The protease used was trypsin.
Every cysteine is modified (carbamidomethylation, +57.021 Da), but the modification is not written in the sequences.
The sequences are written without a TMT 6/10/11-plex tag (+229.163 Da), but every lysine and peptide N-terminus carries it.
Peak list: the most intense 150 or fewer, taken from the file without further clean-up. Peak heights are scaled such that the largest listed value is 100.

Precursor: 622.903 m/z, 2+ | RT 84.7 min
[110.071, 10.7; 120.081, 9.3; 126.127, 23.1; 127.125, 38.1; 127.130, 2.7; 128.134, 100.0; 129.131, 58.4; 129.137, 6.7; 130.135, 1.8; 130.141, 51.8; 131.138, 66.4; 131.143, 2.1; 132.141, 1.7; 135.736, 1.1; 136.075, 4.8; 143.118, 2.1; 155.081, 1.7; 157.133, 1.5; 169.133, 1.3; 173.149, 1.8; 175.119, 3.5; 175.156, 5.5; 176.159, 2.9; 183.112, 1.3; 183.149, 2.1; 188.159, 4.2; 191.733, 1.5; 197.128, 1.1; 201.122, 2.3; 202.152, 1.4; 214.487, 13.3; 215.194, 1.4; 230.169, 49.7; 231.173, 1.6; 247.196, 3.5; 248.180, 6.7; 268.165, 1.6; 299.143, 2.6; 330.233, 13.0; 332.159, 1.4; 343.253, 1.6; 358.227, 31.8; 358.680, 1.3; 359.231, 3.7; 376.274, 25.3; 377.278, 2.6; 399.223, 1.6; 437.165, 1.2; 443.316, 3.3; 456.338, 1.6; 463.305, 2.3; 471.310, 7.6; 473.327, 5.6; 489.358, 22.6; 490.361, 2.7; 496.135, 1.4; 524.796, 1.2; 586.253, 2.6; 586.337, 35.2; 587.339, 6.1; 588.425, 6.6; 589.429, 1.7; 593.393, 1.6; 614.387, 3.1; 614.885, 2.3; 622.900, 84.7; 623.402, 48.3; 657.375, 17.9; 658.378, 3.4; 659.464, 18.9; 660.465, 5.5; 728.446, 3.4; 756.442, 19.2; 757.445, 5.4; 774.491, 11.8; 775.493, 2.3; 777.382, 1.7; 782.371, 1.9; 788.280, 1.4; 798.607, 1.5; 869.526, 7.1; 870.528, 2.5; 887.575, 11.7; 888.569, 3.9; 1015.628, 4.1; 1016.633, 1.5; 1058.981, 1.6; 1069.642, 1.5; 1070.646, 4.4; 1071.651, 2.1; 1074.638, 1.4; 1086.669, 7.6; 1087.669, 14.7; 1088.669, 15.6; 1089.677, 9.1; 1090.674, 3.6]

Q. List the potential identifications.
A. QIDAVLK
Match probability: 99%

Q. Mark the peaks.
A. reporter at 126.127; reporter at 127.125; reporter at 127.130; reporter at 128.134; reporter at 129.131; reporter at 129.137; reporter at 130.135; reporter at 130.141; reporter at 131.138; reporter at 131.143; reporter M+1 at 132.141; whole tag at 230.169; whole tag M+1 at 231.173; y4++ at 330.233; b1 at 358.227; b1 M+1 at 359.231; y1 at 376.274; y1 M+1 at 377.278; internal IDAV at 399.223; a2 at 443.316; b2 at 471.310; y2 at 489.358; y2 M+1 at 490.361; b3 at 586.337; b3 M+1 at 587.339; y3 at 588.425; y3 M+1 at 589.429; prec-NH3++ at 614.387; prec-NH3++ M+1 at 614.885; prec++ at 622.900; prec++ M+1 at 623.402; b4 at 657.375; b4 M+1 at 658.378; y4 at 659.464; y4 M+1 at 660.465; a5 at 728.446; b5 at 756.442; b5 M+1 at 757.445; y5 at 774.491; y5 M+1 at 775.493; b6 at 869.526; b6 M+1 at 870.528; y6 at 887.575

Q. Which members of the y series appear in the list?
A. y1, y2, y3, y4, y5 and y6.

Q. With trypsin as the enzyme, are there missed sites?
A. Missed sites: 0.

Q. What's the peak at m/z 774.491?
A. m/z 774.491 is due to y5, that is, the last 5 residues (DAVLK), charge 1+.